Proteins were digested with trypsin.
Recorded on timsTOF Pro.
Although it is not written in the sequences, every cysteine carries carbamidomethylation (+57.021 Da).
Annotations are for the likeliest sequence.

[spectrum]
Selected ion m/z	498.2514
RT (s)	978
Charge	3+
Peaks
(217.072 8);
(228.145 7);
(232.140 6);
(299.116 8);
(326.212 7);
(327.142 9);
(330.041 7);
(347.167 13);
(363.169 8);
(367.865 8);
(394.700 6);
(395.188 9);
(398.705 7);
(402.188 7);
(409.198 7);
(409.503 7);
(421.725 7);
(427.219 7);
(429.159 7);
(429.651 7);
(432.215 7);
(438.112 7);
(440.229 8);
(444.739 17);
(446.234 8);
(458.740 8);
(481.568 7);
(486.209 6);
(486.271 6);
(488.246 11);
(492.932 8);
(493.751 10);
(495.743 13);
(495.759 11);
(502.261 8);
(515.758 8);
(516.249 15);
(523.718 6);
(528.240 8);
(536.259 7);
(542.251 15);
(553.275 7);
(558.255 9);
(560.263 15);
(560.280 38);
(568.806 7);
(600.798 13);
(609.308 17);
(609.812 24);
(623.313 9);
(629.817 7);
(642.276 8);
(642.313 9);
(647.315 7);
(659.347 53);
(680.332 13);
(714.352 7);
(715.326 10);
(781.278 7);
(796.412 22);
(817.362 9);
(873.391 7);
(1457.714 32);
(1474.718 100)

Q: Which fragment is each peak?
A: y6 (659.347) | y5 (560.280) | y11++ iso1 (609.812) | y7 (796.412) | y11++ (609.308) | y11-NH3++ (600.798) | y3 (347.167) | y9++ (495.743) | y6-NH3 (642.313) | b7-NH3 (817.362) | y4 (446.234) | y7++ (398.705) | y8++ (427.219) | y2 (232.140)

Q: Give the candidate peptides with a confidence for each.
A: QFINHGHVNVN(deam)GR
Confidence: very strong